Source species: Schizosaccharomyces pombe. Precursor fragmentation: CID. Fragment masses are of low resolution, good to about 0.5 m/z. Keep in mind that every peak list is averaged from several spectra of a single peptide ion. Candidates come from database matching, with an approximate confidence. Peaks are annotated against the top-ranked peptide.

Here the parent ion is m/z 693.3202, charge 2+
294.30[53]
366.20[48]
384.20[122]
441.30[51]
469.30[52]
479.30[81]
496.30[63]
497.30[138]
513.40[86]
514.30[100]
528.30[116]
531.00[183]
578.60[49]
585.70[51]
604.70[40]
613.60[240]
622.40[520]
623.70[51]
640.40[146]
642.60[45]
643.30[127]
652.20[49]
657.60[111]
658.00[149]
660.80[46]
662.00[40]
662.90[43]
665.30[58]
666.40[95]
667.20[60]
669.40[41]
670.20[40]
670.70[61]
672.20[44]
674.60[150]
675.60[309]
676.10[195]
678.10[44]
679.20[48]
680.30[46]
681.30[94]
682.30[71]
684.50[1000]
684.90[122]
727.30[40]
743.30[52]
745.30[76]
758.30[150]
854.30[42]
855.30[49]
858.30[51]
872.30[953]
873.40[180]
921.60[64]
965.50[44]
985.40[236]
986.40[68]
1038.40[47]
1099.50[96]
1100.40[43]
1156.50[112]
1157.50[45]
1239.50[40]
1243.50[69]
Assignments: 294.30 -> y2, 384.20 -> b5-NH3, 441.30 -> y3, 496.30 -> b6-H2O, 497.30 -> b6-NH3, 514.30 -> b6, 528.30 -> y4, 622.40 -> y11++, 643.30 -> y5, 658.00 -> y12++, 684.50 -> p-H2O++, 743.30 -> b8, 758.30 -> y6, 854.30 -> y7-H2O, 855.30 -> y7-NH3, 858.30 -> b9, 872.30 -> y7, 873.40 -> y7 M+1, 985.40 -> y8, 986.40 -> y8 M+1, 1099.50 -> y9, 1100.40 -> y9 M+1, 1156.50 -> y10, 1157.50 -> y10 M+1, 1239.50 -> b12, 1243.50 -> y11
Putative IDs:
1) AASGNINDDSFFK | secure
Intensity explained: 60%; Cleavages seen: 12 of 12; Protein: Zuotin (zuo1, Q9Y7I8); Order taken from the database: none